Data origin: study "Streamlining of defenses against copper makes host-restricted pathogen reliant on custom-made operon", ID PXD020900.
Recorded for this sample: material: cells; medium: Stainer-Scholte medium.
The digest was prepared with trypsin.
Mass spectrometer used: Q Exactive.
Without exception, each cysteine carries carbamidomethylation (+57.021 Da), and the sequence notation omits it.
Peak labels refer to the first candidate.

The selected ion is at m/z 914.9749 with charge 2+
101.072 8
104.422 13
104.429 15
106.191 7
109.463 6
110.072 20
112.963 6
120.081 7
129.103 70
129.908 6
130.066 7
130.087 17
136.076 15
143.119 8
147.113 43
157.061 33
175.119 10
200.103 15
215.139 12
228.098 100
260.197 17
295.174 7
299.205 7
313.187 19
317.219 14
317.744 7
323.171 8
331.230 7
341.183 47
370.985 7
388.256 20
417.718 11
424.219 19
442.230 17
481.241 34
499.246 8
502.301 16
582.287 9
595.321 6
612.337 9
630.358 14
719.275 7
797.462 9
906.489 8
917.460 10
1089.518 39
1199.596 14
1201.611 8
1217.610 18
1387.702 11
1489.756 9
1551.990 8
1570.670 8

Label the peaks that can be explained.
y1 +K = 147.113; y2 +I = 260.197; y3 +G = 317.219; y4 +A = 388.256; y5 +N = 502.301; y6 +Q = 630.358; y11 = 1089.518; y12 +K = 1217.610; b1 +(+27.99)-Q = 157.061; b2 +A = 228.098; b3 +I = 341.183; b4 +T = 442.230; b5 +G = 499.246; b6 +L = 612.337; b12 = 1199.596; y1-H2O = 129.103; y1-NH3 = 130.087; b3-H2O = 323.171; b4-H2O = 424.219; b5-H2O = 481.241; a2 = 200.103; a3 = 313.187; internal IT = 215.139; imm Q = 101.072

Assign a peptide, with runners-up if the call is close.
* (+27.99)-QAITGLKGDTADQNAGIK, 0.90

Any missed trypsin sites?
Missed sites: 1, after K7.